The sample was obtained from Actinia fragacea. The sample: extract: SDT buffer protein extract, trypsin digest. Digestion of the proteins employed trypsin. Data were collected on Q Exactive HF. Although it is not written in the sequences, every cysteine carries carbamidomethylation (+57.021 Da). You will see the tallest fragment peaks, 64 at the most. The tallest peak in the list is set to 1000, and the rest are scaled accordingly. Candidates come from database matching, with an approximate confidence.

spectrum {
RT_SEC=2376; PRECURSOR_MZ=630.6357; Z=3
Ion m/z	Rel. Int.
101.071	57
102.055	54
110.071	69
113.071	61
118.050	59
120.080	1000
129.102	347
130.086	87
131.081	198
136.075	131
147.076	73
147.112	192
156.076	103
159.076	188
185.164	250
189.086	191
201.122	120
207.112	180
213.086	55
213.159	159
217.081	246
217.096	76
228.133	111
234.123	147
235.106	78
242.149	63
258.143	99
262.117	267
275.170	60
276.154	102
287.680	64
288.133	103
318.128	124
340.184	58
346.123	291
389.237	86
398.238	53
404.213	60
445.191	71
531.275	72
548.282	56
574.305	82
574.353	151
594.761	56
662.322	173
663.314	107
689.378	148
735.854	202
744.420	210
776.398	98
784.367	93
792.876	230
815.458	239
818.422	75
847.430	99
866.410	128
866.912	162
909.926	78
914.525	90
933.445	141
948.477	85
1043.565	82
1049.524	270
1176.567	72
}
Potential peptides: {"ASFNFFDKDEN[Deamidated]GKLEK": "99%"}
PTMs: deamidation on N11
Chemical formula: C85H124N20O29
Calculated monoisotopic mass: 1888.8843 Da
Source protein: Alpha-actinin-1-like (LOC116297027, A0A6P8HXB0)
Residues: 741-756
Observed mass: 1888.885 Da
Fragment assignments:
- 102.055: imm(E)
- 120.080: imm(F)
- 129.102: y(1)-H2O
- 130.086: y(1)-NH3
- 131.081: a(2)
- 147.112: y(1)
- 159.076: b(2)
- 207.112: internal SF-CO
- 217.096: internal SF-H2O
- 234.123: internal FN-CO
- 235.106: internal SF
- 258.143: y(2)-H2O
- 262.117: internal FN
- 276.154: y(2)
- 287.680: y(5)^2
- 288.133: b(3)-H2O
- 389.237: y(3)
- 531.275: y(9)^2
- 574.353: y(5)
- 662.322: y(11)^2
- 689.378: y(6)
- 735.854: y(12)^2
- 784.367: y(13)-NH3^2
- 792.876: y(13)^2
- 818.422: y(7)
- 866.410: y(14)^2
- 866.912: y(14)^2 M+1
- 909.926: y(15)^2
- 933.445: y(8)
- 1176.567: y(10)